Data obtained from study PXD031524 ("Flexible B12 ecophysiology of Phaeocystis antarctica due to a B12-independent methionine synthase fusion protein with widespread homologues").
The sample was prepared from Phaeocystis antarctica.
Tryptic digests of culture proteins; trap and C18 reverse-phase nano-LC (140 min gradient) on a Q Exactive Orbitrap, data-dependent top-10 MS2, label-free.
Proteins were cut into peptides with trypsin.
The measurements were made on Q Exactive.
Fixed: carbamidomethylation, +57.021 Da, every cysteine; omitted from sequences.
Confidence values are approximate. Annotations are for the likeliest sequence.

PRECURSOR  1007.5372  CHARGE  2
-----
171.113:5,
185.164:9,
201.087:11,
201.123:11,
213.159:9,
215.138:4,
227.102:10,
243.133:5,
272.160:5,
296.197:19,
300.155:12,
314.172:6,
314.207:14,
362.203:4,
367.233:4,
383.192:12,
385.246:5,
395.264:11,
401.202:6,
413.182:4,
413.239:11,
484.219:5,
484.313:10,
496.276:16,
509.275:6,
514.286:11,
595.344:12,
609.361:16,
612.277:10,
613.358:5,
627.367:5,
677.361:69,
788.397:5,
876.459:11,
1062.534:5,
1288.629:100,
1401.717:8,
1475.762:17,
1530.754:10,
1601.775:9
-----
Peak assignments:
171.113,int. VA
185.164,a2
201.087,int. AE
201.123,int. VT
213.159,b2
215.138,int. EI-CO
227.102,int. PE
243.133,int. EI
272.160,int. TVA
296.197,b3-H2O
300.155,int. VAE
314.172,int. AEI
314.207,b3
362.203,y4
395.264,b4-H2O
401.202,int. TVAE
413.182,int. PEW
413.239,int. VAEI
484.219,int. PEWA
484.313,b5
509.275,y5
595.344,b6-H2O
612.277,int. PEWAQ
613.358,b6
677.361,y7
788.397,y8-NH3
876.459,y9
1062.534,y10
1288.629,y12
1401.717,y13
1530.754,y14
Assignment: LVTVAEIPEWAQPAFGGTK (firm)
Mods: none
Chemical formula: C94H144N22O27
Monoisotopic mass: 2013.0571 Da
Precursor mass error: +1.3 ppm
Intensity explained: 81%
Cleavages seen: 10 of 18
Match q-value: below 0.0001
Order not shown by the fragments: L1-V2, V4-A5, P8-E9, A11-Q12, P13-A14, G16-K19